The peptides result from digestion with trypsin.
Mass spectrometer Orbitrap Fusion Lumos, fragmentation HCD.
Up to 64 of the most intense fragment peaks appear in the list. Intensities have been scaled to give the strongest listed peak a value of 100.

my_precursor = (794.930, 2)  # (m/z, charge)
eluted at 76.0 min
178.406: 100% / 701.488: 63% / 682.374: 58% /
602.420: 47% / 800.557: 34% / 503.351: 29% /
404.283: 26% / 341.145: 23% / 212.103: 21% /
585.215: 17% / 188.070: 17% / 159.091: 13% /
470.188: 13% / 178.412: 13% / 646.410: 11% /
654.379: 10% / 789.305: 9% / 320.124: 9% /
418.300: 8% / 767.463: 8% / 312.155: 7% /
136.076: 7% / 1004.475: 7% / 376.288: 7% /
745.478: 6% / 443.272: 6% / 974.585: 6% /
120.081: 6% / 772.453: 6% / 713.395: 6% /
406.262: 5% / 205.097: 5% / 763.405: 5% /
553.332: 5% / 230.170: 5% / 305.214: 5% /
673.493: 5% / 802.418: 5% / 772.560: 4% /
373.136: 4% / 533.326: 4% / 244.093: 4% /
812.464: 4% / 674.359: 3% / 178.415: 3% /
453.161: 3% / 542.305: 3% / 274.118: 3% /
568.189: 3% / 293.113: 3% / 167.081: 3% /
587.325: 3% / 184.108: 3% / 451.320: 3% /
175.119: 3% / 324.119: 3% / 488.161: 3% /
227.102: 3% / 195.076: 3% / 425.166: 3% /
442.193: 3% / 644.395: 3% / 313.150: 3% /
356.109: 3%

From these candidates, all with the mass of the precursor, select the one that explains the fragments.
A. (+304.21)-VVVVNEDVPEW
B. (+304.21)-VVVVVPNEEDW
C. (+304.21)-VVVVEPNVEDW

Best fit: B

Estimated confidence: confident, 99%
Peak labels:
m/z 205.097: y1+
m/z 320.124: y2+
m/z 789.305: y6+
m/z 404.283: b1+
m/z 503.351: b2+
m/z 602.420: b3+
m/z 701.488: b4+
m/z 800.557: b5+
m/z 376.288: a1+
m/z 673.493: a4+
m/z 772.560: a5+
m/z 341.145: int(PNE)
m/z 373.136: int(NEE)
m/z 470.188: int(PNEE)
m/z 488.161: int(NEED)
m/z 585.215: int(PNEED)
m/z 159.091: immonium W
m/z 305.214: tag ion